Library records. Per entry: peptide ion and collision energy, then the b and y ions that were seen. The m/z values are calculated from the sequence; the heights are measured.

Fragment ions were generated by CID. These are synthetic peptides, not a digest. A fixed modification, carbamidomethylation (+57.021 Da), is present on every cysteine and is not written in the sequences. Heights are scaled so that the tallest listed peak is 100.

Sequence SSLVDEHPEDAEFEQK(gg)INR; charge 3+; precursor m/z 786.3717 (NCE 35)
288.155, int 6.0 (b3)
289.162, int 16.0 (y2)
322.696, int 1.0 (y4²⁺)
386.725, int 2.0 (y5²⁺)
387.224, int 9.0 (b4)
402.246, int 24.0 (y3)
433.206, int 3.0 (b8²⁺)
451.246, int 1.0 (y6²⁺)
502.251, int 5.0 (b5)
524.780, int 17.0 (y7²⁺)
555.241, int 1.0 (b10²⁺)
589.302, int 2.0 (y8²⁺)
590.759, int 1.0 (b11²⁺)
624.820, int 13.0 (y9²⁺)
631.293, int 3.0 (b6)
644.384, int 34.0 (y4)
655.281, int 10.0 (b12²⁺)
682.334, int 3.0 (y10²⁺)
728.815, int 52.0 (b13²⁺)
746.855, int 2.0 (y11²⁺)
768.352, int 45.0 (b7)
772.442, int 36.0 (y5)
795.381, int 11.0 (y12²⁺)
857.366, int 6.0 (b15²⁺)
863.911, int 22.0 (y13²⁺)
901.485, int 26.0 (y6)
928.432, int 24.0 (y14²⁺)
978.435, int 25.0 (b16²⁺)
985.946, int 91.0 (y15²⁺)
994.448, int 3.0 (b9)
1035.480, int 100.0 (y16²⁺)
1048.553, int 18.0 (y7)
1092.022, int 45.0 (y17²⁺)
1109.475, int 13.0 (b10)
1135.538, int 3.0 (y18²⁺)
1177.596, int 3.0 (y8)
1180.512, int 7.0 (b11)
1248.633, int 3.0 (y9)
1309.554, int 26.0 (b12)
1363.660, int 1.0 (y10)
1456.623, int 9.0 (b13)
1585.665, int 9.0 (b14)
1589.755, int 3.0 (y12)
1713.724, int 4.0 (b15)

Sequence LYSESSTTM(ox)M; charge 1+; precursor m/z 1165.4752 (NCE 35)
364.187, int 2.0 (b3)
398.141, int 11.0 (y3)
493.229, int 2.0 (b4)
499.189, int 12.0 (y4)
580.261, int 3.0 (b5)
586.221, int 17.0 (y5)
667.293, int 13.0 (b6)
673.253, int 45.0 (y6)
768.341, int 21.0 (b7)
802.296, int 30.0 (y7)
869.389, int 42.0 (b8)
889.328, int 100.0 (y8)
1016.424, int 67.0 (b9)
1052.391, int 15.0 (y9)

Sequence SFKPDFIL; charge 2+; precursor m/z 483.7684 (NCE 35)
235.108, int 6.0 (b2)
245.186, int 12.0 (y2)
361.679, int 3.0 (b6²⁺)
363.203, int 6.0 (b3)
418.221, int 76.0 (b7²⁺)
440.252, int 2.0 (y7²⁺)
460.255, int 3.0 (b4)
604.334, int 9.0 (y5)
722.351, int 56.0 (b6)
732.429, int 15.0 (y6)
835.435, int 100.0 (b7)

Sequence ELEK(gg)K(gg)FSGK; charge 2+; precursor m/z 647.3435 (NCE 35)
204.134, int 19.0 (y2)
243.134, int 12.0 (b2)
291.166, int 61.0 (y3)
307.661, int 1.0 (b4²⁺)
372.177, int 17.0 (b3)
428.730, int 3.0 (b5²⁺)
438.235, int 100.0 (y4)
461.759, int 57.0 (y6²⁺)
502.264, int 5.0 (b6²⁺)
526.280, int 77.0 (y7²⁺)
545.780, int 19.0 (b7²⁺)
582.822, int 45.0 (y8²⁺)
614.314, int 29.0 (b4)
680.373, int 99.0 (y5)
856.452, int 37.0 (b5)
922.510, int 46.0 (y6)
1003.521, int 28.0 (b6)
1051.553, int 29.0 (y7)
1090.553, int 29.0 (b7)
1147.574, int 21.0 (b8)
1164.637, int 3.0 (y8)

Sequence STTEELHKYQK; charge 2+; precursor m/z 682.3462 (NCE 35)
275.171, int 18.0 (y2)
419.177, int 4.0 (b4)
438.235, int 76.0 (y3)
473.261, int 10.0 (y7²⁺)
537.783, int 18.0 (y8²⁺)
545.264, int 8.0 (b9²⁺)
548.220, int 25.0 (b5)
566.330, int 74.0 (y4)
588.306, int 100.0 (y9²⁺)
609.293, int 53.0 (b10²⁺)
638.830, int 19.0 (y10²⁺)
661.304, int 8.0 (b6)
703.389, int 87.0 (y5)
798.363, int 65.0 (b7)
816.473, int 43.0 (y6)
926.458, int 70.0 (b8)
945.515, int 38.0 (y7)
1074.558, int 17.0 (y8)
1089.521, int 38.0 (b9)
1175.605, int 14.0 (y9)
1217.580, int 46.0 (b10)

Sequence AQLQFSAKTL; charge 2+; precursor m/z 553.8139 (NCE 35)
200.103, int 29.2 (b2)
233.150, int 36.0 (y2)
313.187, int 15.7 (b3)
361.245, int 20.2 (y3)
397.724, int 2.2 (y7²⁺)
432.282, int 11.2 (y4)
437.743, int 6.7 (b8²⁺)
441.246, int 18.0 (b4)
454.266, int 12.4 (y8²⁺)
488.267, int 100.0 (b9²⁺)
518.295, int 13.5 (y9²⁺)
519.314, int 29.2 (y5)
588.314, int 15.7 (b5)
666.382, int 37.1 (y6)
675.346, int 10.1 (b6)
746.383, int 31.5 (b7)
794.441, int 34.8 (y7)
874.478, int 55.1 (b8)
907.525, int 51.7 (y8)
975.526, int 16.9 (b9)

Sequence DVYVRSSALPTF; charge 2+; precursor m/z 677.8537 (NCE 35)
267.134, int 2.0 (y2)
364.187, int 45.0 (y3)
378.166, int 2.0 (b3)
477.234, int 12.0 (b4)
496.264, int 1.0 (b9²⁺)
544.790, int 4.0 (b10²⁺)
548.308, int 3.0 (y5)
570.806, int 5.0 (y10²⁺)
595.314, int 11.0 (b11²⁺)
620.340, int 2.0 (y11²⁺)
633.336, int 5.0 (b5)
635.340, int 2.0 (y6)
720.367, int 1.0 (b6)
722.372, int 2.0 (y7)
807.400, int 3.0 (b7)
878.437, int 19.0 (b8)
977.541, int 3.0 (y9)
991.521, int 100.0 (b9)
1140.605, int 2.0 (y10)

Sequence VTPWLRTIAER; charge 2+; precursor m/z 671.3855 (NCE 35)
201.123, int 1.4 (b2)
304.162, int 2.8 (y2)
373.219, int 1.4 (y6²⁺)
375.199, int 5.6 (y3)
429.761, int 2.8 (y7²⁺)
484.255, int 5.6 (b4)
488.283, int 6.9 (y4)
519.808, int 1.4 (b9²⁺)
522.801, int 2.8 (y8²⁺)
571.327, int 100.0 (y9²⁺)
584.330, int 1.4 (b10²⁺)
589.330, int 23.6 (y5)
597.340, int 2.8 (b5)
621.851, int 12.5 (y10²⁺)
745.432, int 2.8 (y6)
753.441, int 9.7 (b6)
854.488, int 4.2 (b7)
858.516, int 2.8 (y7)
967.572, int 18.1 (b8)
1038.609, int 8.3 (b9)
1141.648, int 6.9 (y9)
1167.652, int 83.3 (b10)

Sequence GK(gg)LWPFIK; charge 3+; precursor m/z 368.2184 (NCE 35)
147.113, int 1.0 (y1)
252.663, int 24.0 (y4²⁺)
300.167, int 100.0 (b2)
345.702, int 7.0 (y5²⁺)
348.695, int 6.0 (b5²⁺)
402.244, int 15.0 (y6²⁺)
407.265, int 3.0 (y3)
413.251, int 13.0 (b3)
478.771, int 2.0 (b7²⁺)
504.318, int 80.0 (y4)
523.313, int 1.0 (y7²⁺)
599.330, int 6.0 (b4)
690.397, int 3.0 (y5)

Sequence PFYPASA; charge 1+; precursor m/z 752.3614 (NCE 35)
245.128, int 7.0 (b2)
345.177, int 100.0 (y4)
408.192, int 37.0 (b3)
505.245, int 7.0 (b4)
508.240, int 55.0 (y5)
576.282, int 27.0 (b5)
655.309, int 3.0 (y6)
663.314, int 47.0 (b6)

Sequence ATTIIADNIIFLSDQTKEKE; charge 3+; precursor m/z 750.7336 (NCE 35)
387.224, int 3.0 (b4)
482.733, int 3.0 (y8²⁺)
500.308, int 2.0 (b5)
571.345, int 1.0 (b6)
686.372, int 1.0 (b7)
782.914, int 3.0 (y13²⁺)
840.428, int 20.0 (y14²⁺)
875.947, int 56.0 (y15²⁺)
877.426, int 18.0 (y7)
932.489, int 100.0 (y16²⁺)
989.031, int 20.0 (y17²⁺)
1039.554, int 23.0 (y18²⁺)

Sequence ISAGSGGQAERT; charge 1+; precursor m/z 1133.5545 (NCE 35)
405.209, int 3.0 (y3)
476.246, int 4.0 (y4)
530.257, int 2.0 (b7)
604.305, int 3.0 (y5)
658.315, int 8.0 (b8)
661.326, int 5.0 (y6)
718.348, int 10.0 (y7)
729.353, int 4.0 (b9)
805.380, int 7.0 (y8)
858.395, int 6.0 (b10)
862.401, int 10.0 (y9)
933.438, int 14.0 (y10)
1014.496, int 100.0 (b11)
1020.470, int 7.0 (y11)

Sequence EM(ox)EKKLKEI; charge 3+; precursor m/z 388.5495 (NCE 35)
379.760, int 100.0 (y6²⁺)
406.128, int 11.1 (b3)
516.773, int 44.4 (b8²⁺)
517.799, int 33.3 (y8²⁺)

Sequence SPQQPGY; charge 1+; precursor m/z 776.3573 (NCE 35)
239.103, int 6.0 (y2)
313.151, int 5.0 (b3)
336.155, int 17.0 (y3)
441.209, int 100.0 (b4)
464.214, int 5.0 (y4)
538.262, int 3.0 (b5)
592.273, int 5.0 (y5)
595.283, int 10.0 (b6)
689.325, int 1.0 (y6)